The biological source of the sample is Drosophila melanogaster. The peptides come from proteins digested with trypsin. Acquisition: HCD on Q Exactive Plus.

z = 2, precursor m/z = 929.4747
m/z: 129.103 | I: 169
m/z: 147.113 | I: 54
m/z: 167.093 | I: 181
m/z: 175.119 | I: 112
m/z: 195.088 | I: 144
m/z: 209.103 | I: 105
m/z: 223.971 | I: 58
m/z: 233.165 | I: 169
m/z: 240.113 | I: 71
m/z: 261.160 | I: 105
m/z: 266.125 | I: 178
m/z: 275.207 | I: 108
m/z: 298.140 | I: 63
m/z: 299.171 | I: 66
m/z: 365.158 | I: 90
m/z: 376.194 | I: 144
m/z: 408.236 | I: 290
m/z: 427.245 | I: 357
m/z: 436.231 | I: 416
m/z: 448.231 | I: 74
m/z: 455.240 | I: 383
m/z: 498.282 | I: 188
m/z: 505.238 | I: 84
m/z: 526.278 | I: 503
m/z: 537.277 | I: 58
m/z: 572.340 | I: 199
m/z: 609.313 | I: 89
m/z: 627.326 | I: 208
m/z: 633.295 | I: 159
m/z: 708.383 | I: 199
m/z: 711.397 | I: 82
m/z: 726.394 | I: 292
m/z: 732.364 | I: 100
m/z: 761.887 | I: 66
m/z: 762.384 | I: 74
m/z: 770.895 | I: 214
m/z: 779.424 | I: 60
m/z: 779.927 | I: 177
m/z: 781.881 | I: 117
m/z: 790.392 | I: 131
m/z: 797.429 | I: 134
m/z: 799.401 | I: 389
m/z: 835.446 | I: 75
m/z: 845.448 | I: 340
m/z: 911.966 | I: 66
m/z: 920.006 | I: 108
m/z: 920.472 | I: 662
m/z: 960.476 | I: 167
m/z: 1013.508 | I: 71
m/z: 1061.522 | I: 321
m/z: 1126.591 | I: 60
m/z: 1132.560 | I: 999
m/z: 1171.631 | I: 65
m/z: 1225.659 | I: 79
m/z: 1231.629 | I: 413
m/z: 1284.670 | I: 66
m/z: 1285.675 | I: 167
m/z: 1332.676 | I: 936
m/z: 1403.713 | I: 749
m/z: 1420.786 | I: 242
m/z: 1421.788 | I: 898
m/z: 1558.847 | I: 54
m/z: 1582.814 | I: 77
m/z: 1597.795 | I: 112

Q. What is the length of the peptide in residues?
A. It contains 17 residues.

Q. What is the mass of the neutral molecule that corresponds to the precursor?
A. Neutral mass = 2 × (m/z − 1.00728) = 1856.935 Da.

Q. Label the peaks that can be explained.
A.
GH-CO internal 167.093
y1 175.119
GH internal 195.088
HA internal 209.103
a2 233.165
b2 261.160
GHA internal 266.125
y3 376.194
a4 427.245
b4 455.240
a5 498.282
y4 505.238
b5 526.278
b6-H2O 609.313
b6 627.326
y5 633.295
b7-H2O 708.383
b7 726.394
y6 732.364
y14-H2O++ 761.887
y14-H2O++ 13C 762.384
y14++ 770.895
b8-H2O 779.424
y15-H2O++ 790.392
b8 797.429
y15++ 799.401
y7 845.448
precursor-H2O++ 920.472
y8 960.476
b10 1013.508
y9 1061.522
b11 1126.591
y10 1132.560
b12 1225.659
y11 1231.629
y12 1332.676
y13 1403.713
y15 1597.795

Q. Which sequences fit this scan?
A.
#1 FIGHATVATDLVQESNR [99%]

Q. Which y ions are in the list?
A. y1, y3, y4, y5, y6, y7, y8, y9, y10, y11, y12, y13, y14 and y15.

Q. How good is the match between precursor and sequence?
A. The m/z calculates to 929.4763, so the error is -1.7 ppm.